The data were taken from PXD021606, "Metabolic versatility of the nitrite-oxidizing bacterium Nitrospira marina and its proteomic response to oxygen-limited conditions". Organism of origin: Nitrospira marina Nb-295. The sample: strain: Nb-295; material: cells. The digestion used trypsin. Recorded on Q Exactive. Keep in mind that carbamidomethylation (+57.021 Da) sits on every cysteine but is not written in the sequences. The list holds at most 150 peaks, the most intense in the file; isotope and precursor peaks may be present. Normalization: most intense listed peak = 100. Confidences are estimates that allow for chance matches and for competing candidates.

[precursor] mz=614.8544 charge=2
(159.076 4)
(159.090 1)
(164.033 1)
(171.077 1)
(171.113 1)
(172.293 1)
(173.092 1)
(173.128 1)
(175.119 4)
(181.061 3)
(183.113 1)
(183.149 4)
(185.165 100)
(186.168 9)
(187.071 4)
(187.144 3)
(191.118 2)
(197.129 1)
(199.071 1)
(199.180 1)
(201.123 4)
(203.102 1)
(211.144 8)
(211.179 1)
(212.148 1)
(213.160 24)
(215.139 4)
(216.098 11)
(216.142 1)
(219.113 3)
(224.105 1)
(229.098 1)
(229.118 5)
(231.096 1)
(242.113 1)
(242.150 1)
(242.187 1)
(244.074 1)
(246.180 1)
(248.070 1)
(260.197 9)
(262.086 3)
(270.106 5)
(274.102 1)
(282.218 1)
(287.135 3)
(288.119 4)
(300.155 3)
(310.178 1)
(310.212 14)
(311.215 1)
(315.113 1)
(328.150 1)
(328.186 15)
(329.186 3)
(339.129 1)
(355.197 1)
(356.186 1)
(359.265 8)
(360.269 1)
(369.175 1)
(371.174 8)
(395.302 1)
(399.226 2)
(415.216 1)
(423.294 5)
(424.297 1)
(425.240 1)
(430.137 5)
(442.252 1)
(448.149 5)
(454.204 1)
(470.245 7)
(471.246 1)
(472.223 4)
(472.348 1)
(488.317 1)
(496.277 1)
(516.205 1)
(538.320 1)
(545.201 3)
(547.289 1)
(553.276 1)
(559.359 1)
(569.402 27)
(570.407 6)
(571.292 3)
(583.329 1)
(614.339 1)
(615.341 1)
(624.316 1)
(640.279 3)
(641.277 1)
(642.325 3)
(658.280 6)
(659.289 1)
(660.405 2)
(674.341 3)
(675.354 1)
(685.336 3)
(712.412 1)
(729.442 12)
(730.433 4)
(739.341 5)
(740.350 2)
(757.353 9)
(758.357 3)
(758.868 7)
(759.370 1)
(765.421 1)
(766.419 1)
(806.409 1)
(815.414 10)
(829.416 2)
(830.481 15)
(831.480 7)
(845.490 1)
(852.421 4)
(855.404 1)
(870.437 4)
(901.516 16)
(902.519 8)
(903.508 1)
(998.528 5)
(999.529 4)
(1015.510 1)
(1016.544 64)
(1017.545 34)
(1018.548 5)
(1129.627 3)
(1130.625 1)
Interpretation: VIDATCPLVIK [high]
Monoisotopic mass: 1227.6897 Da | Precursor error: +3.7 ppm | Explained intensity: 76% | Observed mass: 1227.694 Da | Order not fixed by the main ion series: T5-C6, I10-K11
Assignments:
internal-DA-CO	159.076
internal-AT	173.092
internal-PL-CO	183.149
a2	185.165
a2 isotope	186.168
internal-DA	187.071
internal-ID-CO	201.123
internal-PL	211.144
internal-PL isotope	212.148
b2	213.160
internal-ID	229.118
y2-H2O	242.187
internal-TC-H2O	244.074
y2	260.197
internal-TC	262.086
internal-DAT-H2O	270.106
internal-DAT	288.119
internal-IDA	300.155
b3-H2O	310.178
internal-PLV	310.212
internal-PLV isotope	311.215
b3	328.186
y3	359.265
y3 isotope	360.269
internal-CPL	371.174
b4	399.226
internal-PLVI	423.294
internal-PLVI isotope	424.297
y8-H2O 2+	442.252
internal-DATC	448.149
internal-CPLV	470.245
internal-CPLV isotope	471.246
internal-TCPL	472.223
y4	472.348
y5	569.402
y5 isotope	570.407
y6-NH3	712.412
b7-H2O	739.341
b7-H2O isotope	740.350
b7	757.353
b7 isotope	758.357
y7	830.481
y7 isotope	831.480
b8-H2O	852.421
b8	870.437
y8	901.516
y8 isotope	902.519
y9-H2O	998.528
y9-H2O isotope	999.529
y9	1016.544
y9 isotope	1017.545
y9 2nd isotope	1018.548
y10	1129.627
y10 isotope	1130.625